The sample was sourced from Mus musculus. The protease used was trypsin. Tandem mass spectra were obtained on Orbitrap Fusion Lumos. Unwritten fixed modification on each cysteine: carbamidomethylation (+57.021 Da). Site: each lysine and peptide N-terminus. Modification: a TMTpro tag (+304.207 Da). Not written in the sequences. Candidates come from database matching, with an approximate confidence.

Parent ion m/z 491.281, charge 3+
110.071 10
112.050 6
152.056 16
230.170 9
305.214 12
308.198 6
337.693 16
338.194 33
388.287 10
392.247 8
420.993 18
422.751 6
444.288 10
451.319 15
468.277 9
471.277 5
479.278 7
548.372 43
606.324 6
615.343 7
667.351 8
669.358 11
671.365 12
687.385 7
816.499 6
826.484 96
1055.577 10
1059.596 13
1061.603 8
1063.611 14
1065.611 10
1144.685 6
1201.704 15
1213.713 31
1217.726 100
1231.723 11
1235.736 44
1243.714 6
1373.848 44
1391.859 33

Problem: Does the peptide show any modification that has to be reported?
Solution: Yes: phosphorylation on T5.

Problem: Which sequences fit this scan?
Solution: RPGQT[Phospho]PK (prob. 99%)

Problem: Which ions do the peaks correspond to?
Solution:
- 305.214: whole tag
- 308.198: b3++
- 451.319: y1
- 548.372: y2
- 816.499: y5-H3PO4
- 826.484: b5-H3PO4